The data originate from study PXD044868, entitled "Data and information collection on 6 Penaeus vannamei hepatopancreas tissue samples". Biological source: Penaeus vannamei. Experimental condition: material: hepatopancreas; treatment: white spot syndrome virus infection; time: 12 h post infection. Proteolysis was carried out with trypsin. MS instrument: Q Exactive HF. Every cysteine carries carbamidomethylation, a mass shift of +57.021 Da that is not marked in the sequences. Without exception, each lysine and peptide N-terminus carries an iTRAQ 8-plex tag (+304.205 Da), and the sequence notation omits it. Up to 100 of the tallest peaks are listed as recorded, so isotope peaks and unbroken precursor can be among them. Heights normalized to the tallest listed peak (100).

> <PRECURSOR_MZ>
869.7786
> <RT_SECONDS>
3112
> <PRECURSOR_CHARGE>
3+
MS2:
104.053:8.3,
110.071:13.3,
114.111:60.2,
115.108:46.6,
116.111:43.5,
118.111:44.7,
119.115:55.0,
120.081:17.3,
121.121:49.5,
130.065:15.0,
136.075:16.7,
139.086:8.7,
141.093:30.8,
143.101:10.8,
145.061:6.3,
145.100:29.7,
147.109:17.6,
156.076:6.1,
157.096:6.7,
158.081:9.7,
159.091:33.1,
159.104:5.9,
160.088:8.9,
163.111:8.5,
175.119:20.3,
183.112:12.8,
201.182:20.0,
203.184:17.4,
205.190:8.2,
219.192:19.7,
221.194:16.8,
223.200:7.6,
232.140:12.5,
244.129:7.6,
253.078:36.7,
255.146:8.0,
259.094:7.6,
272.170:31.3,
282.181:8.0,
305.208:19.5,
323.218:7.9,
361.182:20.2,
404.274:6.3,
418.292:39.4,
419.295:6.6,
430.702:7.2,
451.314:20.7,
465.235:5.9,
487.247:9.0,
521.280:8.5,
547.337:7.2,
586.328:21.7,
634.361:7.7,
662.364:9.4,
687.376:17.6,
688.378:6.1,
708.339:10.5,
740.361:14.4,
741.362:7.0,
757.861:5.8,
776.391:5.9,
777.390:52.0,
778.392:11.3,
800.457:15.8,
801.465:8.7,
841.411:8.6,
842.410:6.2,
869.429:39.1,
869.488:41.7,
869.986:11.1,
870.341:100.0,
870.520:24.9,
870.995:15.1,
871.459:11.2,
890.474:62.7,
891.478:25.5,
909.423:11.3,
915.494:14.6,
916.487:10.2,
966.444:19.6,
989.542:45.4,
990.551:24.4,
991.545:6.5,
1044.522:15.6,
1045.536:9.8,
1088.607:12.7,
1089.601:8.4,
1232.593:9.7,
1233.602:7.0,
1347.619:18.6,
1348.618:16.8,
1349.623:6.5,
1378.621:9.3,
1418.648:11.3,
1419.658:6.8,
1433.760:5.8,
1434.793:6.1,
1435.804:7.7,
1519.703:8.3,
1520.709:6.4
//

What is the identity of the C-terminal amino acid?
Arginine, written R.

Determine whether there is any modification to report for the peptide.
The answer is yes: deamidation on N10.

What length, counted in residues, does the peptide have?
22 residues long.

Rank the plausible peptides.
IEDDIVVTAN[Deamidated]GMEDLTGGSIPR, 99%

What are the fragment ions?
104.053 imm. M; 114.111 reporter; 115.108 reporter; 116.111 reporter; 118.111 reporter; 119.115 reporter; 121.121 reporter; 175.119 y1; 255.146 y2-NH3; 272.170 y2; 418.292 b1; 419.295 b1 M+1; 547.337 b2; 586.328 y6; 634.361 a3; 662.364 b3; 687.376 y7; 688.378 y7 M+1; 777.390 b4; 778.392 b4 M+1; 800.457 y8; 801.465 y8 M+1; 890.474 b5; 891.478 b5 M+1; 915.494 y9; 989.542 b6; 990.551 b6 M+1; 1044.522 y10; 1088.607 b7; 1089.601 b7 M+1; 1232.593 y12; 1233.602 y12 M+1; 1347.619 y13; 1348.618 y13 M+1; 1349.623 y13 M+2; 1418.648 y14; 1419.658 y14 M+1; 1519.703 y15; 1520.709 y15 M+1

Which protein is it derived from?
Peptidase M24 domain-containing protein (C7M84_016421, A0A423SMZ4), residues 317 to 338.

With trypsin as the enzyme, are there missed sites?
It has none.

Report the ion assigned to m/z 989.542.
That's b6 at m/z 989.542, in other words the first 6 residues (IEDDIV), charge 1+.